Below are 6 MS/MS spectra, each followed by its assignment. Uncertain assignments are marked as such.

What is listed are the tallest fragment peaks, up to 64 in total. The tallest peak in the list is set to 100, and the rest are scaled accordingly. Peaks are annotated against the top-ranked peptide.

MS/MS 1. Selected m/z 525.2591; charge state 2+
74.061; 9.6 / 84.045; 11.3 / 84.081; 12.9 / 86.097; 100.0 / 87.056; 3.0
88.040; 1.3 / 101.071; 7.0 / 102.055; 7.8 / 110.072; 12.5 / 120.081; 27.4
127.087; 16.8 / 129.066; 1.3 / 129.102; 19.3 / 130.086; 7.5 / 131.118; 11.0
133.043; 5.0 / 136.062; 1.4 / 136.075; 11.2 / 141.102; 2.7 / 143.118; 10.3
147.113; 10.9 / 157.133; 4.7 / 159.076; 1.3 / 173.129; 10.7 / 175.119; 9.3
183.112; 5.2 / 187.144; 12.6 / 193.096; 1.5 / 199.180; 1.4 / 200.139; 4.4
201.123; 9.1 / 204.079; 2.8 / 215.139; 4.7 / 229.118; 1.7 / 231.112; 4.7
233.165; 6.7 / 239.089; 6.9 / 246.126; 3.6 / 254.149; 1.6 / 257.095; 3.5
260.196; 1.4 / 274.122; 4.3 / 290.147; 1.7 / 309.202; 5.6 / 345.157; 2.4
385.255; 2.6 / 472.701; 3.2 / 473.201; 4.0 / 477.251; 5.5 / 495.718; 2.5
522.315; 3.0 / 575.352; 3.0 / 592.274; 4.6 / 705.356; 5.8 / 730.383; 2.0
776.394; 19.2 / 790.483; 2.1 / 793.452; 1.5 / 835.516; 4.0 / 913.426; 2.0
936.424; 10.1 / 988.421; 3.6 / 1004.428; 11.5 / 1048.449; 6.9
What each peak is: 147.113 (y1 +K); 260.196 (y2 +L); 477.251 (y4 +C(cam)G); 592.274 (y5 +D); 705.356 (y6 +L); 776.394 (y7 +A); 936.424 (y8 +C(cam)); 274.122 (b2 +IC(cam)); 345.157 (b3 +A); 129.102 (y1-H2O); 130.086 (y1-NH3); 246.126 (a2); 84.081 (immonium K-NH3); 86.097 (immonium L/I); 88.040 (immonium D); 133.043 (immonium C(cam))
Ranked matches:
1. IC(cam)ALDC(cam)GLK, probability 99%
Modifications: carbamidomethylation on C2 and carbamidomethylation on C6
Bonds covered: 7 of 8

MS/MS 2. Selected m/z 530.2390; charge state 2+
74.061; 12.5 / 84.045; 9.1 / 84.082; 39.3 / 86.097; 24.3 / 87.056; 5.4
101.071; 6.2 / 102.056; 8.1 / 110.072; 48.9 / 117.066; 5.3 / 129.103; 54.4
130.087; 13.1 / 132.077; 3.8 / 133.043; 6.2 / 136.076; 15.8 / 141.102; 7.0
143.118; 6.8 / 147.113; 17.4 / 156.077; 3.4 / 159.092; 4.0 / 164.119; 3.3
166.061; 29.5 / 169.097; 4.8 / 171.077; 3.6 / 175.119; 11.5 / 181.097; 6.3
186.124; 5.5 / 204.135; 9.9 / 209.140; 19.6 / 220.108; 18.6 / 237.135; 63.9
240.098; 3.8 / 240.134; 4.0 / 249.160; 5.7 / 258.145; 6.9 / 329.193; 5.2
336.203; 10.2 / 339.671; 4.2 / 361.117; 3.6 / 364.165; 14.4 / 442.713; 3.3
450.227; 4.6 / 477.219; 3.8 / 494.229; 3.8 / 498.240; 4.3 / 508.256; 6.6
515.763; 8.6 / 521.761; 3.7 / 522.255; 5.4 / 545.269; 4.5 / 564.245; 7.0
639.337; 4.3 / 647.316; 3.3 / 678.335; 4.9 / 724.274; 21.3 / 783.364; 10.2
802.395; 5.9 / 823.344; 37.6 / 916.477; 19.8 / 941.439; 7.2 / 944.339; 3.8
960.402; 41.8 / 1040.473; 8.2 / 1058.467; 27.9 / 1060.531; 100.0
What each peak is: 147.113 (y1 +K); 204.135 (y2 +G); 364.165 (y3 +C(cam)); 564.245 (y5 +AE); 724.274 (y6 +C(cam)); 823.344 (y7 +V); 960.402 (y8 +H); 237.135 (b2 +VH); 336.203 (b3 +V); 129.103 (y1-H2O); 130.087 (y1-NH3); 186.124 (y2-H2O); 209.140 (a2); 361.117 (int C(cam)AE); 84.045 (immonium E-H2O); 84.082 (immonium K-NH3); 102.056 (immonium E); 110.072 (immonium H); 133.043 (immonium C(cam))
Ranked matches:
1. VHVC(cam)AEC(cam)GK, probability 99%
Modifications: carbamidomethylation on C4 and carbamidomethylation on C7
Bonds covered: 7 of 8

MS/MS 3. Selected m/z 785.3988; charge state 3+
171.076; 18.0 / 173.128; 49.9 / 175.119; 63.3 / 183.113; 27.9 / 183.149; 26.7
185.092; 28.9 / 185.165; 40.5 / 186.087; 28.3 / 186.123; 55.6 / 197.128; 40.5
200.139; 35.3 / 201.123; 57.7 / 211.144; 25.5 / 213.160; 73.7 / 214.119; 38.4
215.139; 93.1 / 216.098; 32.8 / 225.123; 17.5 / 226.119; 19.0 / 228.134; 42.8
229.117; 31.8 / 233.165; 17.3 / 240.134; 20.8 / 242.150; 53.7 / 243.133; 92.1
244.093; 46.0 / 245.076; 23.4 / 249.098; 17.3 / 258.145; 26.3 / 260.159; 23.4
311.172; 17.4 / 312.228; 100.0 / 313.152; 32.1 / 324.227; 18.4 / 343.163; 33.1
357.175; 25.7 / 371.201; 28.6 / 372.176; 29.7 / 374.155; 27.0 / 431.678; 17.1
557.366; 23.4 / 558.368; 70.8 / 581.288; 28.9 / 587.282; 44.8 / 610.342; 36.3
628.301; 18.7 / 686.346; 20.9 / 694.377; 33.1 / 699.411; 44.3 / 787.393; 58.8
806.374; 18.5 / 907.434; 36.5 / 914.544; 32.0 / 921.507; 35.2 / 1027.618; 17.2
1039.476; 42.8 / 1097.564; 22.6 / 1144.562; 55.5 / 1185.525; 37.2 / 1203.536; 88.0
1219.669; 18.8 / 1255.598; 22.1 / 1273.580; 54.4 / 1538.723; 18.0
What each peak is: 371.201 (y3 +HSK); 587.282 (y5 +TD); 686.346 (y6 +V); 787.393 (y7 +T); 1144.562 (y12); 243.133 (b2 +IE); 372.176 (b3 +E); 1255.598 (y13-NH3); 628.301 (y13-NH3++); 225.123 (b2-H2O); 215.139 (a2); 240.134 (int GVT-H2O); 258.145 (int GVT); 357.175 (int LEN)
Ranked matches:
1. IEELENLLQQGGSGVTVTDHSK, probability 90%
Modifications: none
Bonds covered: 7 of 21

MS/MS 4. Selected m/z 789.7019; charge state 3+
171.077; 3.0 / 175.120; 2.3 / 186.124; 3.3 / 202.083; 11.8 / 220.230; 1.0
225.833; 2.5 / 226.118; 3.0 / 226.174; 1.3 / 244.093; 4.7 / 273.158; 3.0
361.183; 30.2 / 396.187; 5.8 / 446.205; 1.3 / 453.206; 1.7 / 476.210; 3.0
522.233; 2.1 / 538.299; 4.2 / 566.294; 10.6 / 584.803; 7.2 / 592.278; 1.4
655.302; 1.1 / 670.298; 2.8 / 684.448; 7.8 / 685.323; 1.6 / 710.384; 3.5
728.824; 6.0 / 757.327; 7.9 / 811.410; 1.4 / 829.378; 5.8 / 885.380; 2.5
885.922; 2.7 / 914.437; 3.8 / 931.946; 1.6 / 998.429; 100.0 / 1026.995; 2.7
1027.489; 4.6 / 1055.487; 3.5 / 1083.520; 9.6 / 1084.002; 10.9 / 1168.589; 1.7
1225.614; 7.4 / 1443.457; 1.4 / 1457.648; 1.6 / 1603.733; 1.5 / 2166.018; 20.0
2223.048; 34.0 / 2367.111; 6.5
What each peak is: 175.120 (y1 +R); 1055.487 (y8); 1168.589 (y9 +I); 584.803 (y9++); 2166.018 (y17); 1083.520 (y17++); 202.083 (b2 +NS); 2367.111 (p)
Ranked matches:
1. NSFLNYNVSC(cam)ILTM(ox)PQYMR, probability 45%
2. NSFLNYNVSC(cam)ILTMPQYM(ox)R, probability 10%
3. something else, probability 45%
The doubt is over which residue is modified.

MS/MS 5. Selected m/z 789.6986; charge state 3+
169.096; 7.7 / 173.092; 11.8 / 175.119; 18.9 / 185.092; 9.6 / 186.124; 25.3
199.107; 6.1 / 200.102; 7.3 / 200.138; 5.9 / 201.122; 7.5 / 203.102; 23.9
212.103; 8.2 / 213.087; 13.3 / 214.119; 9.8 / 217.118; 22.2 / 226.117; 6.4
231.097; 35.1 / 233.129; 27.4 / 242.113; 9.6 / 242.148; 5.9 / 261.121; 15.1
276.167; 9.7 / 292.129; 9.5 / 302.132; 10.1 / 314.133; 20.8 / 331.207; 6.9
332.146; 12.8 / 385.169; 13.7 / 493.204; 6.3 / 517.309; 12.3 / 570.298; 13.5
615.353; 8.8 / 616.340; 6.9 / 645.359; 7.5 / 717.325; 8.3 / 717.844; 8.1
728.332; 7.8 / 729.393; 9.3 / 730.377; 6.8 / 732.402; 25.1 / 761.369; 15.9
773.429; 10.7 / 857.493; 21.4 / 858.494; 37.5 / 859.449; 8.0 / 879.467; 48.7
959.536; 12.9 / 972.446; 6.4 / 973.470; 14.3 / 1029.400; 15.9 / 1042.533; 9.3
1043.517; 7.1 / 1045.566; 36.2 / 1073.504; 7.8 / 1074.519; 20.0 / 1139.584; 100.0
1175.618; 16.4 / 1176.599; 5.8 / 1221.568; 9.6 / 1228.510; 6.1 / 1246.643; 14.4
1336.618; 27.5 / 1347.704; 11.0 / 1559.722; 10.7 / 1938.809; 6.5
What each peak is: 175.119 (y1 +R); 331.207 (y3 +GV); 517.309 (y5 +SV); 732.402 (y7 +SQ); 879.467 (y8 +F); 1042.533 (y9 +Y); 1139.584 (y10 +P); 570.298 (y10++); 242.113 (b3 +GPS); 1029.400 (b11); 1228.510 (b13 +AQ); 214.119 (a3)
Ranked matches:
1. GPSSEAAQEGDAQPYFSQSVGVR, probability 99%
Modifications: none
Bonds covered: 9 of 22

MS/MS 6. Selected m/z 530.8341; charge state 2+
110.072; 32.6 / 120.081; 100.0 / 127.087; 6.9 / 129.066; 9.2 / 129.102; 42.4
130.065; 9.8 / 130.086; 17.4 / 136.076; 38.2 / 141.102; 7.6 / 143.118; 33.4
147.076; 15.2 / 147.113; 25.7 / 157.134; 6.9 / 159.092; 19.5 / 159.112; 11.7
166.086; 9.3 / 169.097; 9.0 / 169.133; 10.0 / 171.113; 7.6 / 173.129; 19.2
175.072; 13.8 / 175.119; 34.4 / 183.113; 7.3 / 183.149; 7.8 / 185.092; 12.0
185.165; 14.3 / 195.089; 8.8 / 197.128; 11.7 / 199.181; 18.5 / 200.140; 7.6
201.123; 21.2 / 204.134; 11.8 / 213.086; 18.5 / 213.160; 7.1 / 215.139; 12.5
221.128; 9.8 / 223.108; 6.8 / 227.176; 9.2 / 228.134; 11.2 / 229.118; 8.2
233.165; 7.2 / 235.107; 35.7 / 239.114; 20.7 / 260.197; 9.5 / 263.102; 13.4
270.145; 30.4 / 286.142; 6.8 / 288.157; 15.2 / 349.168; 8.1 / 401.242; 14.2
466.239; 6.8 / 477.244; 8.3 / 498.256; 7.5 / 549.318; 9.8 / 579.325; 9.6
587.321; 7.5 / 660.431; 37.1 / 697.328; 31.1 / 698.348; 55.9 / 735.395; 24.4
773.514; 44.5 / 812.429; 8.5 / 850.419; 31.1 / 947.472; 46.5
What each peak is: 147.113 (y1 +K); 260.197 (y2 +L); 660.431 (y6); 773.514 (y7 +I); 175.072 (b2 +SS); 288.157 (b3 +I); 401.242 (b4 +I); 129.102 (y1-H2O); 130.086 (y1-NH3); 270.145 (b3-H2O); 147.076 (a2)
Ranked matches:
1. SSIISSILLK, probability 99%
Modifications: none
Bonds covered: 5 of 9

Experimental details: Source species: Mus musculus. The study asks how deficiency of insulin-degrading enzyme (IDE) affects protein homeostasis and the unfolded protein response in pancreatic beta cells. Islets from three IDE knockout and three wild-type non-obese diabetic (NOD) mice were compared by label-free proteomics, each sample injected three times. Digest: trypsin. The instrument used was timsTOF. Fragment m/z values are singly charged equivalents where a charge could be assigned, and as recorded otherwise.